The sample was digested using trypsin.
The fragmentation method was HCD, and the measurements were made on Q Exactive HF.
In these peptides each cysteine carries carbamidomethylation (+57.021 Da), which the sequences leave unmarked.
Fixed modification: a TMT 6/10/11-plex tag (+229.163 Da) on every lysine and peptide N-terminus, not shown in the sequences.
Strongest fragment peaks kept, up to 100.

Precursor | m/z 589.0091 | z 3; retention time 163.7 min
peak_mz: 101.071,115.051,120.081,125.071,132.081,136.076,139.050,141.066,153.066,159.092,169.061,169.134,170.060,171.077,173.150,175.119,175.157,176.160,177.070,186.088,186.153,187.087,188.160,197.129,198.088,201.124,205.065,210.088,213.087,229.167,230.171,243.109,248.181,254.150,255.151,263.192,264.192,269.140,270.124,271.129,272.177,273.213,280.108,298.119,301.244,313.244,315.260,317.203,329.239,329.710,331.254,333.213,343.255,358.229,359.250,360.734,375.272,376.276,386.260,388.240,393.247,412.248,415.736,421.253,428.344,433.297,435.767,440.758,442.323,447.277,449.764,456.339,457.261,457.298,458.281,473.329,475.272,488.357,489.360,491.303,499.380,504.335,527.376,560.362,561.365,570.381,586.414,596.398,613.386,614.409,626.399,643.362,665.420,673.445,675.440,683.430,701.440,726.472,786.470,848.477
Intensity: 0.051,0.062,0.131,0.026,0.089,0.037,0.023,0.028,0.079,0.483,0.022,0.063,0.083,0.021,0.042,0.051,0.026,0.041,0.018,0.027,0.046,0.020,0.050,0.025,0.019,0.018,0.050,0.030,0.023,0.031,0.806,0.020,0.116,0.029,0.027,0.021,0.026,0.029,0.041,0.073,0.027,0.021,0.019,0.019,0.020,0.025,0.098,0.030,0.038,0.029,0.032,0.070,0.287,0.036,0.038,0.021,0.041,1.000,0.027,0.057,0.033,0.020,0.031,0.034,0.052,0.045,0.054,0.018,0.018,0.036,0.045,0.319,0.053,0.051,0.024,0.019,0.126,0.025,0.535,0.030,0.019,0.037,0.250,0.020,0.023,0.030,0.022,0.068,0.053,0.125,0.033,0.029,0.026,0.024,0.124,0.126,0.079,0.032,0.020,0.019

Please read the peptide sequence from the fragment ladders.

For precursor m/z 589.0091 and charge 3+: neutral mass 1764.005 Da.

y ladder as read from the C-terminus, with water plus a proton (19.018) as the base:
y1 376.276: +357.258 = K(+229.16)
y2 489.360: +113.084 = L/I
y3 675.440: +186.080 = W
Delta mass, final y ion to intact peptide (MH+): 1089.57 = a stretch of undetermined residues

b series, N-terminal end first, starting from the mass of a proton (1.007):
b1 343.255: +342.248 = L/I with the terminal +229.16
b2 456.339: +113.084 = L/I
b3 527.376: +71.037 = A
b4 614.409: +87.033 = S
b5 701.440: +87.031 = S
b6 848.477: +147.037 = M(+15.99)

Given the precursor mass, the b ion at 848.477 and the y ion at 675.440 break bonds that are 242.10 apart: possibly N + Q (order not shown)

These singly charged ions give only part of the sequence: LLASSM[Oxidation]{242.10}WLK. Each L may be isoleucine.

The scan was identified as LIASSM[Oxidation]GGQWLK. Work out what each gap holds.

242.10 Da is GGQ, whose residues add up to 242.102.
The peptide's calculated mass is 1764.001 Da.

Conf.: firm
Ions assigned: y1+ at 376.276; intact tag at 230.171; y2+ at 489.360; W immonium at 159.092; b2+ at 456.339; b1+ at 343.255; b3+ at 527.376; b5-H2O+ at 683.430; b4+ at 614.409; y3+ at 675.440; a1+ at 315.260; b5+ at 701.440; b4-H2O+ at 596.398; internal-GG at 115.051; a2+ at 428.344; Q immonium at 101.071; internal-M[Oxidation]G at 205.065; y1-NH3+ at 359.250; y3-NH3++ at 329.710; internal-GQ at 186.088; a5+ at 673.445; a4+ at 586.414; internal-GGQ at 243.109; y4-NH3+ at 786.470; a3+ at 499.380; b6+ at 848.477; internal-M[Oxidation]G-CO at 177.070